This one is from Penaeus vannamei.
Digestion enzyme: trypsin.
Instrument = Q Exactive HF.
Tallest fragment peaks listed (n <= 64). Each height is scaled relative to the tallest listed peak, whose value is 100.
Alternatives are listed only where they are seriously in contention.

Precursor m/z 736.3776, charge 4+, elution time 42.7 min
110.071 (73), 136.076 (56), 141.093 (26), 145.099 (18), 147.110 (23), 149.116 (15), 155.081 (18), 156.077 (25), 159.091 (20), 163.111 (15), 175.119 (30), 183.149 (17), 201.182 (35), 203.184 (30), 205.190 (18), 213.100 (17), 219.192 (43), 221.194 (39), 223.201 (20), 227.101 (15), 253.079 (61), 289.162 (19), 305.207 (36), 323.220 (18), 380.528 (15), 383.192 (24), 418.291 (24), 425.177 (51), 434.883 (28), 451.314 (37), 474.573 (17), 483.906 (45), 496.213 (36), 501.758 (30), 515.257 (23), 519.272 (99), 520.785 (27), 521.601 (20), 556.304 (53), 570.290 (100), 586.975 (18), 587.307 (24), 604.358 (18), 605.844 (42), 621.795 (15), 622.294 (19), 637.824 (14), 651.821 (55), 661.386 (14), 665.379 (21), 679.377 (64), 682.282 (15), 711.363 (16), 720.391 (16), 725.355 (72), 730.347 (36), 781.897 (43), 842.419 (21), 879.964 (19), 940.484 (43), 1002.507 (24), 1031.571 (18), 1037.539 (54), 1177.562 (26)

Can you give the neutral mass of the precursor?
The expression (m/z − 1.00728) × 4 evaluates to 2941.481 Da.

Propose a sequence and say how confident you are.
[+304.2054]-RAEPEDHYFLLTEPPLNTPENR
How sure: 99%
Next best: none

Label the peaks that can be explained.
mz,ion
175.12,y1 +R
289.16,y2 +N
515.26,y4 +PE
730.35,y6 +NT
940.48,y8 +PL
1037.54,y9 +P
519.27,y9(2+)
661.39,b3 +[+304.2054]-RAE
1002.51,b6 +PED
501.76,b6(2+)
570.29,b7(2+) +H
380.53,b7(3+)
651.82,b8(2+) +Y
434.88,b8(3+)
725.36,b9(2+) +F
483.91,b9(3+)
781.90,b10(2+) +L
521.60,b10(3+)
879.96,b12-H2O(2+)
227.10,internal EP
110.07,imm H
136.08,imm Y

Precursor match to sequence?
The calculated value is m/z 736.3792, and the resulting error is -2.2 ppm.

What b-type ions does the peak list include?
b3, b6, b7, b8, b9 and b10.